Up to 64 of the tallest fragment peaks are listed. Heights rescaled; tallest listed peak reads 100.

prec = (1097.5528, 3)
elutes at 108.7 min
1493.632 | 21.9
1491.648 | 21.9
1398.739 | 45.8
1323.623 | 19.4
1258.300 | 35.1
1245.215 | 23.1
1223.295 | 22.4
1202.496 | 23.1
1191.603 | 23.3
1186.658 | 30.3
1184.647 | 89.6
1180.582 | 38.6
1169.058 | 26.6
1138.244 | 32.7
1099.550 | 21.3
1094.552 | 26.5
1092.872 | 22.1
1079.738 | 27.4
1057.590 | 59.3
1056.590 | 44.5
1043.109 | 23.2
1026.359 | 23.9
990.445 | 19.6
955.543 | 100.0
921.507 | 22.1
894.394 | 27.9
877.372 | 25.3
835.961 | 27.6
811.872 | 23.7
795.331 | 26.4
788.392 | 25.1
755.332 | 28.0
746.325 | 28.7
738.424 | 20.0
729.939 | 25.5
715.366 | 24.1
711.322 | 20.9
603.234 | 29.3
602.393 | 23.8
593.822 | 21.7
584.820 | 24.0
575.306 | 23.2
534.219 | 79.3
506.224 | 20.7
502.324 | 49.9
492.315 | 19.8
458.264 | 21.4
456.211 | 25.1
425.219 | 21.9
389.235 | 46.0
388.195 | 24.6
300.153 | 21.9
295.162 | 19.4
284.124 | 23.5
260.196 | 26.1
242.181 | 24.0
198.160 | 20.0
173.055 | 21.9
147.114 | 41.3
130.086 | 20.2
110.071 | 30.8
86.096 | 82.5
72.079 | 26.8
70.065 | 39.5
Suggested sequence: GDDFVNFVNNVTDAILSADVQTPEQVLELK
Confidence: fairly high, 90%
Modifications: none
Calculated mass: 3289.6354 Da
Share of listed intensity explained: 46%
Bonds covered: 12 of 29
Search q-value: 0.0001
Source protein: Elongation factor Ts (tsf, G4T1V3)
Position in protein: 87-116
Organism: Methylotuvimicrobium alcaliphilum
Observed mass: 3289.637 Da
Identified fragments: 955.543: y8; 1184.647: y10; 86.096: imm. L/I; 534.219: b5; 502.324: y4; 389.235: y3; 1398.739: y12; 1056.590: y9; 147.114: y1; 70.065: imm. P; 894.394: b8; 72.079: imm. V; 795.331: b7; 260.196: y2; 877.372: b8-NH3; 456.211: int QTPE; 173.055: b2; 300.153: int DAI; 1491.648: b14-NH3; 506.224: a5; 130.086: y1-NH3; 990.445: b9-H2O

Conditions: The sample under study is from Methylotuvimicrobium alcaliphilum 20Z. Sample details: material: cells; medium: Pi medium with methane. The proteins were cleaved with trypsin. The instrument was 6550 iFunnel Q-TOF LC/MS.